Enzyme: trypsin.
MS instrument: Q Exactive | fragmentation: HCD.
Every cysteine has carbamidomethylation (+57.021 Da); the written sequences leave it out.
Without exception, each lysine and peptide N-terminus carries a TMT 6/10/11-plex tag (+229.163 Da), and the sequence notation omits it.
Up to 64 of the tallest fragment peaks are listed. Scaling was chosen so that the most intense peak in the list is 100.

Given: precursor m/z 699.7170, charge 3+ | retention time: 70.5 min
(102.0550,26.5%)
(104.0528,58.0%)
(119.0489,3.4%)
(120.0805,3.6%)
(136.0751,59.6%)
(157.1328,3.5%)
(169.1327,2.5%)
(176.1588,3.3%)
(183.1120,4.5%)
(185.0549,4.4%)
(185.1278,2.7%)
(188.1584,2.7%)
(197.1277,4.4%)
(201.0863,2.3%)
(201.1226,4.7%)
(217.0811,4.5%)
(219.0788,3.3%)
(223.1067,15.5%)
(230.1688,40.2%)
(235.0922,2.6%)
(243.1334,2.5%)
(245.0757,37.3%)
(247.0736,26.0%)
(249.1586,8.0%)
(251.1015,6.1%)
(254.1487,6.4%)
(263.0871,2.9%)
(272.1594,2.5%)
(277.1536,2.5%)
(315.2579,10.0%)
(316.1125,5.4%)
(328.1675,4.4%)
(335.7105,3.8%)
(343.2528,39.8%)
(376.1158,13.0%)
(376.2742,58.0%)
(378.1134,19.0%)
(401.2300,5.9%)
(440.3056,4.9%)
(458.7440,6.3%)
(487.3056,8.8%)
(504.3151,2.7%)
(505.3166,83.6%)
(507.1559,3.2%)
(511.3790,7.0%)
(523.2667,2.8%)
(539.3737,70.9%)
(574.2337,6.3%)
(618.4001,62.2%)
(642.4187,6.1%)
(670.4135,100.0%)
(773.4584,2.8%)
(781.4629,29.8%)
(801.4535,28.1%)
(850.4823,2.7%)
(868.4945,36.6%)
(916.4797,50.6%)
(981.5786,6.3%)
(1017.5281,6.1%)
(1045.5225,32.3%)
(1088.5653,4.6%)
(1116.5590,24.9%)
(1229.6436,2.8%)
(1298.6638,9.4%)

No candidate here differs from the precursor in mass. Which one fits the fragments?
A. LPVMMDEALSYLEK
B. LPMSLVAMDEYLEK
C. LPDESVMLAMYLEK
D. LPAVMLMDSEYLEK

It is A, LPVMMDEALSYLEK. Number of matched b and y ions: 15 for A, 6 for B, 6 for C and 6 for D.

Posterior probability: 99%
Annotated peaks: y1 (376.2742), y2 (505.3166), y3 (618.4001), y4 (781.4629), y5 (868.4945), y6 (981.5786), b1 (343.2528), b2 (440.3056), b3 (539.3737), b4 (670.4135), b5 (801.4535), b6 (916.4797), b7 (1045.5225), b8 (1116.5590), b9 (1229.6436), y2-H2O (487.3056), y5-H2O (850.4823), b10-H2O (1298.6638), a1 (315.2579), a3 (511.3790), a4 (642.4187), a5 (773.4584), a7 (1017.5281), a8 (1088.5653), internal-AL-CO (157.1328), internal-PV-CO (169.1327), internal-LS-H2O (183.1120), internal-AL (185.1278), internal-PV (197.1277), internal-EA (201.0863), internal-LS (201.1226), internal-DE-CO (217.0811), internal-MD-CO (219.0788), internal-SY-CO (223.1067), internal-MM-CO (235.0922), internal-LE (243.1334), internal-DE (245.0757), internal-MD (247.0736), internal-YL-CO (249.1586), internal-SY (251.1015), internal-ALS-H2O (254.1487), internal-MM (263.0871), internal-ALS (272.1594), internal-YL (277.1536), internal-DEA (316.1125), internal-PVM (328.1675), internal-MDE (376.1158), internal-MMD (378.1134), internal-MMDE (507.1559), internal-PVMMD (574.2337), imm(E) (102.0550), imm(M) (104.0528), imm(Y) (136.0751), tag ion (230.1688)